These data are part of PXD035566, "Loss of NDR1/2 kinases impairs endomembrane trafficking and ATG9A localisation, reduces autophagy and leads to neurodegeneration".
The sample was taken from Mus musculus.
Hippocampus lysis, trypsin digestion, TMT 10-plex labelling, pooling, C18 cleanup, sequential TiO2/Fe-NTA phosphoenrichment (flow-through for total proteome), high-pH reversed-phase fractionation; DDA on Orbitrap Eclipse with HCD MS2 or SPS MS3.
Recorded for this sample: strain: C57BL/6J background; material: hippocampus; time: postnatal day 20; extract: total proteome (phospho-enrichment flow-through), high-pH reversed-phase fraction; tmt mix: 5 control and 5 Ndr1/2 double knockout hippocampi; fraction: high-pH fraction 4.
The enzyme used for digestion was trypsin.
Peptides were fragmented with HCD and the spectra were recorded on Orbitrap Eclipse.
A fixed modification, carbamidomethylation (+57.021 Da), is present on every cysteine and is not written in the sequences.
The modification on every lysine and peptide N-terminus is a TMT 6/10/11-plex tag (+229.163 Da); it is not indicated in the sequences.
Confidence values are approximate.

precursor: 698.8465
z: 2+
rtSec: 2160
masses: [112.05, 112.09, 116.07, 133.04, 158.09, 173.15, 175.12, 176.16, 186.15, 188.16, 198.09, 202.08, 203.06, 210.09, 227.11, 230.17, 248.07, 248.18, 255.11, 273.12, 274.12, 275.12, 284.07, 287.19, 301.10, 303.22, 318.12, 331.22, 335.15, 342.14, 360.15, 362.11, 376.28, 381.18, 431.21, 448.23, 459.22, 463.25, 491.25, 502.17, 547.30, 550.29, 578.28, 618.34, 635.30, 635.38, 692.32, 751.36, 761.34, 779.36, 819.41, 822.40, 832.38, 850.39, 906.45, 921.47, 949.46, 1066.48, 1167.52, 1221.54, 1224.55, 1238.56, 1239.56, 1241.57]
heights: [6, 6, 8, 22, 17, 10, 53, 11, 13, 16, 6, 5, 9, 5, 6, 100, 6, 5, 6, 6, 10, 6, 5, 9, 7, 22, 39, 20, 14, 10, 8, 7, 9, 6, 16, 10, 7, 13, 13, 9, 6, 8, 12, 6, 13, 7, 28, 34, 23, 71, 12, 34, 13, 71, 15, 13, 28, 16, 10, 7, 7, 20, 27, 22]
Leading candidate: TCSGGSAVLCR 0.99
PTMs: only the fixed ones; Theoretical neutral mass: 1395.6802 Da; Precursor error: -1.2 ppm; Explained intensity: 74%; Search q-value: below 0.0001; Organism: Mus musculus
Fragment ions: 230.17 is cleaved tag; 850.39 is b7+; 779.36 is b6+; 175.12 is y1+; 318.12 is y2-NH3+; 822.40 is a7+; 751.36 is a6+; 692.32 is b5+; 949.46 is b8+; 761.34 is b6-H2O+; 303.22 is a1+; 133.04 is imm C(cam); 331.22 is b1+; 158.09 is y1-NH3+; 431.21 is y3-NH3+; 1066.48 is y10+; 906.45 is y9+; 335.15 is y2+; 832.38 is b7-H2O+; 635.30 is b4+; 921.47 is a8+; 491.25 is b2+; 463.25 is a2+; 819.41 is y8+; 578.28 is b3+; 448.23 is y3+; 274.12 is int. LC; 550.29 is a3+; 362.11 is int. CSGG; 618.34 is y5+; 112.09 is imm R-NH3; 273.12 is int. GGSA; 248.07 is int. CS; 547.30 is y4+; 202.08 is int. SGG